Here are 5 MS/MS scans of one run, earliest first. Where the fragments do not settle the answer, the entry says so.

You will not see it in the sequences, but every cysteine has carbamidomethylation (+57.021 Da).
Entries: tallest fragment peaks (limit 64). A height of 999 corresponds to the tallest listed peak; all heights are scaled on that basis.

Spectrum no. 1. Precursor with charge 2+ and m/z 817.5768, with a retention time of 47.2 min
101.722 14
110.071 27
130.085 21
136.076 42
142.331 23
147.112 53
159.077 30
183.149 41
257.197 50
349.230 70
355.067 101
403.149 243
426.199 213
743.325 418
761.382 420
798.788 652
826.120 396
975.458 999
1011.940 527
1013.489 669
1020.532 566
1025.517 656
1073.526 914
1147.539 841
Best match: no peptide assigned

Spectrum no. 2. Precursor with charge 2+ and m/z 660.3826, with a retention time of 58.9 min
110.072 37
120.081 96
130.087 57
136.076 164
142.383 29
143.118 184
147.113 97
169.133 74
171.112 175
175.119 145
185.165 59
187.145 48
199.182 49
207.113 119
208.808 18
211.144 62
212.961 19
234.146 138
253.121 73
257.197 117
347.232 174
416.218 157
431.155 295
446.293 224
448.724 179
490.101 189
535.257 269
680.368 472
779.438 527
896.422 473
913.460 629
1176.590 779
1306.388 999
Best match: AVAYNELLVLSK 85%; else anything else 15%
Matched peaks:
110.072 37 ?
120.081 96 ?
130.087 57 y1-NH3
136.076 164 Imm-Y
142.383 29 ?
143.118 184 a2
147.113 97 y1
169.133 74 ?
171.112 175 b2
175.119 145 ?
185.165 59 ?
187.145 48 ?
199.182 49 ?
207.113 119 ?
208.808 18 ?
211.144 62 ?
212.961 19 ?
234.146 138 y2
253.121 73 ?
257.197 117 ?
347.232 174 y3
416.218 157 ?
431.155 295 ?
446.293 224 y4
448.724 179 ?
490.101 189 ?
535.257 269 ?
680.368 472 ?
779.438 527 ?
896.422 473 ?
913.460 629 ?
1176.590 779 ?
1306.388 999 ?

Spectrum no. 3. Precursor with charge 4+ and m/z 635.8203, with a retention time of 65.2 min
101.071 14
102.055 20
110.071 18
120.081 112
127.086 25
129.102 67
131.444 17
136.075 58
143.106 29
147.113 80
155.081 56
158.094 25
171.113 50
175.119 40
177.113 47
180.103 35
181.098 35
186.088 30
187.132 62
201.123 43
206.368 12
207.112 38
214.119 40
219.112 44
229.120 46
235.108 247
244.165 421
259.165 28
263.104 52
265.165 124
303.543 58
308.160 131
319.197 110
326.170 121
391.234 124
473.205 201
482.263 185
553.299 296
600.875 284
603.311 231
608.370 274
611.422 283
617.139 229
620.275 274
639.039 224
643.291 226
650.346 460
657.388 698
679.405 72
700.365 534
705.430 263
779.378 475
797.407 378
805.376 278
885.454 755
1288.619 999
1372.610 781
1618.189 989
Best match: not identified

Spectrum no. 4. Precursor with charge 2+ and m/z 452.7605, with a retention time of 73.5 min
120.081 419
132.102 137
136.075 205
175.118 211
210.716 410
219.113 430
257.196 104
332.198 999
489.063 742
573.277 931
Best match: FALVVENI 55%; else anything else 45%
Matched peaks:
120.081 419 Imm-F
132.102 137 y1
136.075 205 ?
175.118 211 ?
210.716 410 ?
219.113 430 b2
257.196 104 ?
332.198 999 b3
489.063 742 ?
573.277 931 ?

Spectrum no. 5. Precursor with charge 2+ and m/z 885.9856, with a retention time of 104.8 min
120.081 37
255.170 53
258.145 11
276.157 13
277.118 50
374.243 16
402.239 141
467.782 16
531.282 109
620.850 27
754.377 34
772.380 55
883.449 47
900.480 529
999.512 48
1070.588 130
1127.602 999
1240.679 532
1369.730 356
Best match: unassigned

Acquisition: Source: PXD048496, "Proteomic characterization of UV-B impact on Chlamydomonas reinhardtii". The sample material stems from Chlamydomonas reinhardtii. Cells disrupted with glass beads; membrane-enriched pellet solubilized in SDS/Laemmli, stacked in NuPAGE gel, in-gel trypsin digestion; nanoLC-MS/MS on a C18 column with 120-min gradient, Q Exactive HF, label-free. Conditions of this sample: material: cells, membrane-enriched pellet; treatment: control (UV-B blocked); time: 16 h; medium: High Salt Medium. Proteins were cut into peptides with trypsin. The instrument was Q Exactive HF.